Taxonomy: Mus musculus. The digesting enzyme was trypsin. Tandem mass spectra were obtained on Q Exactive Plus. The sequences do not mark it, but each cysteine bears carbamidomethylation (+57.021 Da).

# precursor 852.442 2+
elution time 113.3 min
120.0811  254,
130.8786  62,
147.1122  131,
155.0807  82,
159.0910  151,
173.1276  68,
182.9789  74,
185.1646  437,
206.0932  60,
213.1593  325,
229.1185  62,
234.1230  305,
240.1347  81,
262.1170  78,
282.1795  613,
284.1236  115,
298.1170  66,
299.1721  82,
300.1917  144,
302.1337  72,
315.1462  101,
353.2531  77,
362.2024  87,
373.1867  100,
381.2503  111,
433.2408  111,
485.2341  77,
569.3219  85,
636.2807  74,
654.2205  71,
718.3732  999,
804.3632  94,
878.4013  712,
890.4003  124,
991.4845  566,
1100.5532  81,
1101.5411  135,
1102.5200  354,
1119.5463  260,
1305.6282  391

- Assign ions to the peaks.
  y1 147.11
Imm-W 159.09
a2 185.16
b2 213.16
b3-H2O 282.18
b3 300.19
int. WQ 315.15
y4 362.20
int. SVW 373.19
b4-H2O 381.25
y5 433.24
int. PSTAGA 485.23
y8 718.37
y9 878.40
y10 991.48
y11-H2O 1101.54
y11-NH3 1102.52
y11 1119.55
y12 1305.63

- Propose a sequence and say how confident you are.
  LVSVWQLCPSTAGASK
Chance of being right: 99%

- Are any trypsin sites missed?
  The peptide contains none.

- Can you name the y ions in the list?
  y1, y4, y5, y8, y9, y10, y11 and y12.

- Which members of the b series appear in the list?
  b2 and b3.

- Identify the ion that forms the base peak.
  The identity of the m/z 718.3732 peak is y8: the last 8 residues (PSTAGASK), charge 1+.